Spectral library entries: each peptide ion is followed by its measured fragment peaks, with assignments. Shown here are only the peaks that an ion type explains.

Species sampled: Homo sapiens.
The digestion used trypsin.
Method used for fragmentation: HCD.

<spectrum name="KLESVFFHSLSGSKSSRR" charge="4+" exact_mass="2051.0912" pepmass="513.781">
<peak_list>
<Peak mz="110.0717" intensity="62" annotation="H immonium"/>
<Peak mz="120.0812" intensity="82" annotation="F immonium"/>
<Peak mz="169.0981" intensity="9" annotation="y4^3"/>
<Peak mz="175.1192" intensity="57" annotation="y1"/>
<Peak mz="401.2195" intensity="20" annotation="y11^3"/>
<Peak mz="432.7372" intensity="25" annotation="y8^2"/>
<Peak mz="489.2809" intensity="20" annotation="y9^2"/>
<Peak mz="505.2925" intensity="8" annotation="y4"/>
<Peak mz="509.5270" intensity="21" annotation="prec-NH3^4"/>
<Peak mz="509.7766" intensity="25" annotation="prec-NH3^4+i"/>
<Peak mz="523.7891" intensity="8" annotation="y10-H2O^2"/>
<Peak mz="532.7947" intensity="100" annotation="y10^2"/>
<Peak mz="586.3173" intensity="20" annotation="b10-NH3^2"/>
<Peak mz="592.3121" intensity="25" annotation="y11-H2O^2"/>
<Peak mz="601.3241" intensity="68" annotation="y11^2"/>
<Peak mz="674.8560" intensity="46" annotation="y12^2"/>
<Peak mz="739.8895" intensity="18" annotation="y13-NH3^2"/>
<Peak mz="748.3872" intensity="43" annotation="y13^2"/>
<Peak mz="748.8947" intensity="45" annotation="y13^2+i"/>
<Peak mz="841.4420" intensity="21" annotation="y15^2"/>
<Peak mz="841.9445" intensity="25" annotation="y15^2+i"/>
</peak_list>
</spectrum>
Confidence: confident